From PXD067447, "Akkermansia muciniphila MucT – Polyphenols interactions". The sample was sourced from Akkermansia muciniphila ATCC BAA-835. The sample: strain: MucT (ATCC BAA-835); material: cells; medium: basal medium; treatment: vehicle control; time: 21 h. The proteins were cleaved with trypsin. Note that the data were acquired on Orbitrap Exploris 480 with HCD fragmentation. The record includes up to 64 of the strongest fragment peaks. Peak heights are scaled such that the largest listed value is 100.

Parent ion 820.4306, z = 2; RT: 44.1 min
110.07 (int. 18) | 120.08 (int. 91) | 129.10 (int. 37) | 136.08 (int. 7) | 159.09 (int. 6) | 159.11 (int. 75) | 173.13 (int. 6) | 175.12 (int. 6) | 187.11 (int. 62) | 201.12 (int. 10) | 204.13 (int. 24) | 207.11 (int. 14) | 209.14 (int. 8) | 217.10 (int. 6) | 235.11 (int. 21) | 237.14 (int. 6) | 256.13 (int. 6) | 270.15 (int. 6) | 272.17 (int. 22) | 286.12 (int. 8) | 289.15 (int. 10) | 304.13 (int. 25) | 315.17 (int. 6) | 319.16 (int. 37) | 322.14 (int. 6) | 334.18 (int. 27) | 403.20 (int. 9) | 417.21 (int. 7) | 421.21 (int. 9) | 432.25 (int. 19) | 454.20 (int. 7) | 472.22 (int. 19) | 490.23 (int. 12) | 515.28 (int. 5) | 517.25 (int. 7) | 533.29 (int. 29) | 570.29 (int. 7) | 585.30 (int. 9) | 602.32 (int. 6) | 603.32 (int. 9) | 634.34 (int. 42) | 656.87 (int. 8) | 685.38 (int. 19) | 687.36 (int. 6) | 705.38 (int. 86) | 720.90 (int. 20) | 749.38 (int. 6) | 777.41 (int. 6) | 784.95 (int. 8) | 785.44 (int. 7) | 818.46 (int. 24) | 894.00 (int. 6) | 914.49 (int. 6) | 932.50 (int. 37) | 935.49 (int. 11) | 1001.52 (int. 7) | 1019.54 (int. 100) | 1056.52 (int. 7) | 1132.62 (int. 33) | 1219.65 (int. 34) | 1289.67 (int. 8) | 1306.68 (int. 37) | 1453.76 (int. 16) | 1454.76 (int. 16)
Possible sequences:
* SVFSSLSNIATTIDGK - 0.99
Formula: C71H118N18O26; Monoisotopic mass: 1638.8465 Da; Precursor error: +0.1 ppm; Explained intensity: 79%; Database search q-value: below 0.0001; Observed mass: 1638.847 Da; Order not fixed by the main ion series: S1-V2, G15-K16
Matched peaks: 120.08 is F immonium | 129.10 is y1-H2O+ | 159.11 is a2+ | 173.13 is internal SL-CO | 187.11 is b2+ | 201.12 is internal SL | 204.13 is y2+ | 207.11 is internal FS-CO | 217.10 is internal FS-H2O | 235.11 is internal FS | 304.13 is internal FSS-H2O | 315.17 is internal LSN | 319.16 is y3+ | 322.14 is internal FSS | 334.18 is b3+ | 403.20 is b4-H2O+ | 421.21 is b4+ | 432.25 is y4+ | 490.23 is b5-H2O+ | 515.28 is y5-H2O+ | 533.29 is y5+ | 603.32 is b6-H2O+ | 634.34 is y6+ | 705.38 is y7+ | 818.46 is y8+ | 914.49 is y9-H2O+ | 932.50 is y9+ | 935.49 is b9+ | 1001.52 is y10-H2O+ | 1019.54 is y10+ | 1132.62 is y11+ | 1219.65 is y12+ | 1306.68 is y13+ | 1453.76 is y14+ | 1454.76 is y14+ M+1